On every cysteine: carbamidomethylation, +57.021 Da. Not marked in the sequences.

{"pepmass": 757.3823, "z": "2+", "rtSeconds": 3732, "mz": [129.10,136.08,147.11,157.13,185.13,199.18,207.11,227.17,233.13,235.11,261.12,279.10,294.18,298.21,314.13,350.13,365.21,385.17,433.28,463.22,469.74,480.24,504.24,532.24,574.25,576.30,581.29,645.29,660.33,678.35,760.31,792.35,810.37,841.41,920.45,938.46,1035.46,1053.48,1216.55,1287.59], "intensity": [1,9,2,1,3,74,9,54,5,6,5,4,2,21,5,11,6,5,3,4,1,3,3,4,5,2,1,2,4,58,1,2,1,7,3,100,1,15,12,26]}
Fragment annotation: 147.11 y1, 294.18 y2, 365.21 y3, 480.24 y4, 581.29 y5, 678.35 y6, 841.41 y7, 938.46 y8, 469.74 y8²⁺, 1053.48 y9, 1216.55 y10, 1287.59 y11, 227.17 b2, 298.21 b3, 576.30 b5, 129.10 y1-H2O, 463.22 y4-NH3, 660.33 y6-H2O, 920.45 y8-H2O, 1035.46 y9-H2O, 199.18 a2, 157.13 int. IA-CO, 185.13 int. IA, 207.11 int. AY-CO, 233.13 int. PY-CO, 235.11 int. AY, 261.12 int. PY, 279.10 int. YD, 314.13 int. PTD, 350.13 int. AYD, 385.17 int. PTDA, 532.24 int. PTDAF, 574.25 int. PYPTD, 645.29 int. PYPTDA, 136.08 imm. Y
Best hit: LIAYDPYPTDAFK, probability 99%
Mods: none
Theoretical neutral mass: 1512.7500 Da
Bond coverage: 11 of 12
From protein: D-lactate dehydrogenase (SMACR_01464, A0A8S8ZUD3)
Residues: 187-199
Taxon: Sordaria macrospora
Neutral mass: 1512.750 Da

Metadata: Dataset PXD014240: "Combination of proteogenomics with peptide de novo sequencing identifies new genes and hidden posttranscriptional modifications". Organism: Sordaria macrospora. Protease: trypsin.